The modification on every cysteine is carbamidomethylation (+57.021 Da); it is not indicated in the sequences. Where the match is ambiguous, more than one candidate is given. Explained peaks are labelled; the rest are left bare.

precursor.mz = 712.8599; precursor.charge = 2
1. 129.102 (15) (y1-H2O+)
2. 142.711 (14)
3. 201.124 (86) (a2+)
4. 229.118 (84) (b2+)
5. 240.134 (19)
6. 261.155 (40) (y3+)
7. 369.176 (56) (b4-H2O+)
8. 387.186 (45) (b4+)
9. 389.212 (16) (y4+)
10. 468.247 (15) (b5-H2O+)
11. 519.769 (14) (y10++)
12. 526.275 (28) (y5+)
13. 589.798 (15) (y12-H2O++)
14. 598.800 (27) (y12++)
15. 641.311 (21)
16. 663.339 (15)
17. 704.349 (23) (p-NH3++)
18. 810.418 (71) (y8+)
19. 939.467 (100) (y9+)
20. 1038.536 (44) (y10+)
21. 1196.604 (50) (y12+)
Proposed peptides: {"VEGTVEVANHQGGK": 0.99}
Modifications: none; Calculated mass: 1423.7056 Da; Bond coverage: 7 of 13; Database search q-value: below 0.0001; From protein: Apolipophorins (100120378, A0A7M7G5E8); Residues: 1124-1137; Taxon: Nasonia vitripennis; Observed mass: 1423.705 Da; Residues whose order the peaks leave open: V1-E2, G3-T4, V7-N9, G12-K14

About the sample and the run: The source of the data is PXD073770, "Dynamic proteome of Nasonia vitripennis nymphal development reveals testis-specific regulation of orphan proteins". Organism: Nasonia vitripennis. Proteins were cut into peptides with trypsin. MS instrument: Q Exactive HF.